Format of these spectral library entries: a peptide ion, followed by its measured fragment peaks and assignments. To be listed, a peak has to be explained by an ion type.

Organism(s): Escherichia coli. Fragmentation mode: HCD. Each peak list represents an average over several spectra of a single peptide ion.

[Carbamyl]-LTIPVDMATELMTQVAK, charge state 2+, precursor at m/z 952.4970
129.103 14 a1
147.113 6 y1
157.098 28 b1
169.134 22 internal PV-CO
187.144 7 internal TI-CO
197.129 24 internal PV
215.139 8 internal TI
218.150 7 y2
230.114 4 internal TQ
230.150 8 a2
240.135 100 b2-H2O
258.145 75 b2
312.156 30 internal PVD
317.219 5 y3
343.234 4 a3
353.218 39 b3-H2O
371.229 11 b3
443.195 9 internal PVDM
445.277 4 y4
514.234 12 internal PVDMA
546.325 12 y5
615.280 4 internal PVDMAT
677.365 11 y6
767.386 10 y14^2
790.448 13 y7
919.492 8 y8
1020.539 19 y9
1091.576 14 y10
1222.619 9 y11
1337.643 18 y12
1436.708 4 y13
1515.745 6 y14-H2O
1533.763 70 y14
ID confidence: 99%

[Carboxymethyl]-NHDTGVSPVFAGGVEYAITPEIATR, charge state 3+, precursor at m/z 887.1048
120.081 95 F immonium
136.076 46 Y immonium
169.134 19 internal PV-CO
175.120 31 y1
197.129 22 internal PV
201.124 18 internal VE-CO
214.118 9 internal GGV
215.140 12 internal IT
227.103 12 internal PE
229.119 16 internal VE
235.109 9 internal YA
276.133 11 internal FAG
284.160 10 internal VSP
343.161 20 internal GGVE
347.206 10 y3
424.685 11 b8-H2O^2
433.686 15 b8^2
460.289 17 y4
512.280 9 internal PEIAT
556.753 16 b10^2
592.282 10 b11^2
620.782 10 b12^2
649.299 19 b13^2
649.792 16 b13^2 13C
682.279 28 b6
686.386 100 y6
751.304 25 b7-H2O
769.311 30 b7
787.434 79 y7
900.518 85 y8
965.432 30 b9
971.554 56 y9
1112.503 15 b10
1134.623 52 y10
1183.543 13 b11
1297.584 18 b13
ID confidence: 99%